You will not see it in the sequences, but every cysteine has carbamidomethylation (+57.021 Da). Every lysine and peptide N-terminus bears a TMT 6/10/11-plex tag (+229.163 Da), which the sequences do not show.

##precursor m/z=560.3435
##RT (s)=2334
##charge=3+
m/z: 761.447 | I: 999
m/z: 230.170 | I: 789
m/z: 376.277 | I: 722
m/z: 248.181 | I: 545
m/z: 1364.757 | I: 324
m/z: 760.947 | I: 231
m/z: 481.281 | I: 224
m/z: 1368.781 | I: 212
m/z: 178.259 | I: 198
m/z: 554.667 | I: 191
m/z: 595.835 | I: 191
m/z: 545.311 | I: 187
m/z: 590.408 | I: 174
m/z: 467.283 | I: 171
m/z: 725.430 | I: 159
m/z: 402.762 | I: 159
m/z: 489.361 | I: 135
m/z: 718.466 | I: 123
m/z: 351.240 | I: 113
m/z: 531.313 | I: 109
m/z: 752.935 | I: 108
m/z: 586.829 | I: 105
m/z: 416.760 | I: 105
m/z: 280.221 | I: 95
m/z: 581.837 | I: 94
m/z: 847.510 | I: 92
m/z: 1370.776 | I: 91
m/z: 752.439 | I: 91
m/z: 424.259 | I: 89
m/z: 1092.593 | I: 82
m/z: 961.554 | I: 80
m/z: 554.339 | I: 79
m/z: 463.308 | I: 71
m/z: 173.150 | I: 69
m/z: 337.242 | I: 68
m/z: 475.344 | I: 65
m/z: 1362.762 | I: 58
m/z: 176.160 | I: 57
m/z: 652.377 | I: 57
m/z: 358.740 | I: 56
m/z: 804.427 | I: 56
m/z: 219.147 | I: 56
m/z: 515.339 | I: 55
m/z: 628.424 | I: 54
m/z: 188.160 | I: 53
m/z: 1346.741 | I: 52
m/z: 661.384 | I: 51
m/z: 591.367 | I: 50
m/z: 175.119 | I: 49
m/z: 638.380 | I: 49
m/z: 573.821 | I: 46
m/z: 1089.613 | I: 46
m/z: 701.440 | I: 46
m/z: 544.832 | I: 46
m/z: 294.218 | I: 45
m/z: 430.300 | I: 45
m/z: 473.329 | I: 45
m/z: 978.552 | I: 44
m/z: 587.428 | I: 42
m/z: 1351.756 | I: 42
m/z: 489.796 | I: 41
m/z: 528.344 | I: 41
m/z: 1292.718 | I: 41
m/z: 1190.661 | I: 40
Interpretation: KNMEQTIK (confidence 0.99)
Modifications: only the fixed ones
Formula: C65[13C]12H134N15[15N]3O20S
Calculated mass: 1678.0056 Da
Precursor mass error: +1.8 ppm
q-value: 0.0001
Identified fragments: {"230.17": "intact tag", "294.22": "b1++", "351.24": "b2++", "376.28": "y1", "416.76": "b3++", "424.26": "y5++", "481.28": "b4++", "489.36": "y2", "545.31": "b5++", "554.34": "precursor-H2O+++", "554.67": "precursor-NH3+++", "586.83": "b6-H2O++", "587.43": "b1", "590.41": "y3", "595.84": "b6++", "652.38": "b7++", "701.44": "y4-NH3", "718.47": "y4", "847.51": "y5", "961.55": "b4", "978.55": "y6", "1089.61": "b5", "1092.59": "y7", "1190.66": "b6"}

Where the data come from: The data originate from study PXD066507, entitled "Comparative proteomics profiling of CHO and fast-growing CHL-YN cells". Derived from Cricetulus griseus. Sample details: tmt channels: CHO-K1-IgG cells, CHL-YN-IgG cells, lung tissue (triplicates); fraction: 24. enzyme=trypsin. Acquisition details: instrument Orbitrap Fusion Lumos, fragmentation HCD.